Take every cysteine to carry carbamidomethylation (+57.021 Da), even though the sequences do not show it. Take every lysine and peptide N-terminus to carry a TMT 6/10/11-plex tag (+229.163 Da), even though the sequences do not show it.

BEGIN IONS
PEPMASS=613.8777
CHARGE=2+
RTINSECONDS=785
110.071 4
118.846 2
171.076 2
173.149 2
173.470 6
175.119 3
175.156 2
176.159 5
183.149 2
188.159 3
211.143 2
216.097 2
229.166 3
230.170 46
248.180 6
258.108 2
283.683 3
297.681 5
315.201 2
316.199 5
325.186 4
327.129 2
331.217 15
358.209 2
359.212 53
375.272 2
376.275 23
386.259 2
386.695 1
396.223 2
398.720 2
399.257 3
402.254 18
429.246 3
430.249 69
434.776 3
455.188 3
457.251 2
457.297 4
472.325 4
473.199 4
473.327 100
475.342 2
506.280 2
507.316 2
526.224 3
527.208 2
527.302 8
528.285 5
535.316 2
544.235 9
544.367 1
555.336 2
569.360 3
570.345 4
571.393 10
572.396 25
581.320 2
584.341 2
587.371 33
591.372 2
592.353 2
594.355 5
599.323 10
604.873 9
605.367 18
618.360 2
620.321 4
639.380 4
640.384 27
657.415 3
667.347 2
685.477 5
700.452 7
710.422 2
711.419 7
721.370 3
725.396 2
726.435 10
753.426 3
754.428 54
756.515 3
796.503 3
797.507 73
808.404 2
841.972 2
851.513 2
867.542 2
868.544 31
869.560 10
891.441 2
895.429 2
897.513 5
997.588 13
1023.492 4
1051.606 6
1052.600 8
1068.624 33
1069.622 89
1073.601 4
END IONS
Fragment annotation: 376.28 (y1 +K), 473.33 (y2 +P), 587.37 (y3 +N), 700.45 (y4 +I), 797.51 (y5 +P), 399.26 (y5++), 868.54 (y6 +A), 434.78 (y6++), 359.21 (b1 +E), 430.25 (b2 +A), 527.30 (b3 +P), 640.38 (b4 +I), 754.43 (b5 +N), 569.36 (y3-H2O), 570.35 (y3-NH3), 851.51 (y6-NH3), 331.22 (a1), 402.25 (a2), 726.44 (a5), 604.87 (parent-H2O++), 605.37 (parent-NH3++), 183.15 (int(PI-CO)), 211.14 (int(PI)), 325.19 (int(PIN)), 396.22 (int(APIN)), 230.17 (cleaved tag)
Proposed peptides:
  EAPINPK, probability 99%
Molecular formula: C50[13C]8H97N11[15N]2O15
Calculated mass: 1225.7436 Da
Error: -2.3 ppm
Bonds covered: 6 of 6
Protein: Actin (CTHT_0062070, G0SE15)
Species: Chaetomium thermophilum
Precursor neutral mass: 1225.741 Da
Residues the ladder does not order: none

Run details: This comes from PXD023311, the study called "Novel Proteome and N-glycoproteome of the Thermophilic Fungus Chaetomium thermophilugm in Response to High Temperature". Sample organism: Thermochaetoides thermophila. Recorded for this sample: strain: CGMCC 3.17990; material: mycelium; medium: CCM medium; time: 3 days growth; temperature: 30, 50 and 55 °C mixed in one TMT set; fraction: 18. Digested with trypsin. Fragmentation was carried out by HCD, with Q Exactive Plus as the instrument.